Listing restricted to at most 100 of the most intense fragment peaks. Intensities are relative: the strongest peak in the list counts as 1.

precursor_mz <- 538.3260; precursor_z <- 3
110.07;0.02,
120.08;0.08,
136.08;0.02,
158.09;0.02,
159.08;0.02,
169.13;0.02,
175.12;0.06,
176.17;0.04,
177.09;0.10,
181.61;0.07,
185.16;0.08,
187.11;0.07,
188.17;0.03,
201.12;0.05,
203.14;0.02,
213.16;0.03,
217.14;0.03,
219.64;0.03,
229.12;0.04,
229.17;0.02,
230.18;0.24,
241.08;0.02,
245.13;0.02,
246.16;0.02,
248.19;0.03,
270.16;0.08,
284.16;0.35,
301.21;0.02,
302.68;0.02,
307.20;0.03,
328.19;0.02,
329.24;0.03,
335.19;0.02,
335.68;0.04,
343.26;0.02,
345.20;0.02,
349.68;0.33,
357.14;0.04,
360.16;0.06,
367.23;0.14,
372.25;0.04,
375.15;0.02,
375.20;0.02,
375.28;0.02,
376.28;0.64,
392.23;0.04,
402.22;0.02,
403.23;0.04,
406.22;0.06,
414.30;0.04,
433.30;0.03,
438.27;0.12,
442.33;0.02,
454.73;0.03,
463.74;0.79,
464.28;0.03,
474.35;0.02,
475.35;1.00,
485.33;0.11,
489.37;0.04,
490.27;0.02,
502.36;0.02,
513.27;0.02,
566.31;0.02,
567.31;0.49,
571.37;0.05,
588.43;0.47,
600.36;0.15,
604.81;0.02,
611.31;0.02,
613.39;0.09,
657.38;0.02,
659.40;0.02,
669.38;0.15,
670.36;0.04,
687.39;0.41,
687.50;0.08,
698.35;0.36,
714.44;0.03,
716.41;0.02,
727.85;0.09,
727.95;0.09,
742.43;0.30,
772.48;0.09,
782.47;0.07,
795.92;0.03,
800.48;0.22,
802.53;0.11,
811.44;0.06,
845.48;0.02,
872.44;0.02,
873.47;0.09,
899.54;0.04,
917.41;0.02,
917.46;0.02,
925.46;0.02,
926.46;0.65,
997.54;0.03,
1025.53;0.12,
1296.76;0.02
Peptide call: [TMT6plex]-HAEMLDVIVK[TMT6plex] (99%)
Elemental formula: C67[13C]8H127N15[15N]2O19S; Theoretical neutral mass: 1611.9424 Da; Intensity explained: 61%; Cleavages seen: 9 of 9; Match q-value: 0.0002; Protein: Trehalose-6-phosphate synthase (otsA, Q8XCE7); Position in protein: 428-437; Neutral mass: 1611.956 Da; Stretches of unproven order: none
Annotation: 110.07 imm H; 185.16 internal-VI-CO; 201.12 internal-LD-CO; 213.16 internal-VI; 217.14 internal-ML-CO; 219.64 b2 2+; 229.12 internal-LD; 245.13 internal-ML; 284.16 b3 2+; 328.19 internal-LDV; 349.68 b4 2+; 367.23 b1; 376.28 y1; 406.22 b5 2+; 438.27 b2; 454.73 b6-H2O 2+; 463.74 b6 2+; 475.35 y2; 513.27 b7 2+; 567.31 b3; 588.43 y3; 670.36 a4; 687.50 y4; 698.35 b4; 802.53 y5; 811.44 b5; 926.46 b6; 997.54 a7; 1025.53 b7

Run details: The sample derives from Escherichia coli. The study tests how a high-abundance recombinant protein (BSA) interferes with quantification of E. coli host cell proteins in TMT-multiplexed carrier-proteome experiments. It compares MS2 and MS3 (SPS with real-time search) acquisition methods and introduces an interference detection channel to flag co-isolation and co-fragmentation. Sample conditions: strain: DH5-alpha; material: cell lysate digest; medium: LB broth. Proteolysis was carried out with trypsin. Tandem mass spectra were obtained on Orbitrap Fusion by means of HCD fragmentation.